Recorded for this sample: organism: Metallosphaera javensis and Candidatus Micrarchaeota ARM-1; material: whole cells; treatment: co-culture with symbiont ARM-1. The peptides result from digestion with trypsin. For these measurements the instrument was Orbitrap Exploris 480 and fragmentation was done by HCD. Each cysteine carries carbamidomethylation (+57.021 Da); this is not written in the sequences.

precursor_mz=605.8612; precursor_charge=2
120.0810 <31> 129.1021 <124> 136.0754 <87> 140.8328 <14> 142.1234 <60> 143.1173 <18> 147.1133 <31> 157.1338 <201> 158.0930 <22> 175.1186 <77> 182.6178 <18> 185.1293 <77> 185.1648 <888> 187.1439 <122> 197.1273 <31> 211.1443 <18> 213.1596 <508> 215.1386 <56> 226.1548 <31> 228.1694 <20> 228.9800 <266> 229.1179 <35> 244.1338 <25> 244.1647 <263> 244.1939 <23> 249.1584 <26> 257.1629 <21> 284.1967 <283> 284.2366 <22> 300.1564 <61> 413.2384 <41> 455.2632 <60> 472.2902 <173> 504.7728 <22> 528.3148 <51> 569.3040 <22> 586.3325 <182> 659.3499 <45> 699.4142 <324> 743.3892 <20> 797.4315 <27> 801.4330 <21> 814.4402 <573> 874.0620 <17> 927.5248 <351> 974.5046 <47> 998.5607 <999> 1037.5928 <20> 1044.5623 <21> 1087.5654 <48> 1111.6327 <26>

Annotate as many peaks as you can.
int IA-CO at 157.13, y(1)-NH3 at 158.09, y(1) at 175.12, int IA at 185.13, a(2) at 185.16, int PL at 211.14, b(2) at 213.16, int ID at 229.12, b(3) at 284.20, int AID at 300.16, int IAID at 413.24, y(4)-NH3 at 455.26, y(4) at 472.29, y(5)-NH3 at 569.30, y(5) at 586.33, y(6) at 699.41, y(7) at 814.44, y(8) at 927.52, y(9) at 998.56

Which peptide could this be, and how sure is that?
VIAIDLNPLSR [85%]; alternatively VIAIDINPLSR [10%]
These differ only by I and L, which have the same mass.

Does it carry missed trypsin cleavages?
Count: 0.

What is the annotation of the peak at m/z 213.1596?
The ion b(2) gives the peak at m/z 213.1596; it corresponds to the first 2 residues (VI), charge 1+.